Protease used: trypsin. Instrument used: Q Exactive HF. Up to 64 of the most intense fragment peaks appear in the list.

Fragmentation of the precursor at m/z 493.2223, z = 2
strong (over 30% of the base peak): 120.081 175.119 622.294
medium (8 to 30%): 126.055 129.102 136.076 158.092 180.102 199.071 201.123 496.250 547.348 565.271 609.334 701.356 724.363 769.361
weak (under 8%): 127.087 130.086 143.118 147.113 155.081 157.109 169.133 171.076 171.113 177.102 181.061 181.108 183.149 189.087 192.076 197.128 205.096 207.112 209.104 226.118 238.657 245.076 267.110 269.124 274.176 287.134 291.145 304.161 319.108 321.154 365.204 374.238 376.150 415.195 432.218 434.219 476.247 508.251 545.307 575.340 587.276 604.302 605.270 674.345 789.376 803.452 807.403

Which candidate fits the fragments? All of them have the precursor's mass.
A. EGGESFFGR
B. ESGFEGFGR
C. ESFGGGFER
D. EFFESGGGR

ESFGGGFER, listed as C. Per candidate, the matched b and y ions number 1 for A, 3 for B, 6 for C and 1 for D.

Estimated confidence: 99%
Fragment matches: imm. F 120.08, y6 622.29, y1 175.12, y5 565.27, y7 769.36, y1-NH3 158.09, b2-H2O 199.07, y4 508.25, y2 304.16, a2 189.09, FG-CO internal 177.10, y2-NH3 287.13, y6-NH3 605.27, FG internal 205.10, y1-H2O 157.11
Looks chimeric with: AHRPIIDELQER, charge 3, m/z 492.94; its peaks: b2 209.10, b3 365.20, y3 432.22, y4 545.31, b5 575.34, y5 674.35, y6 789.38, b7 803.45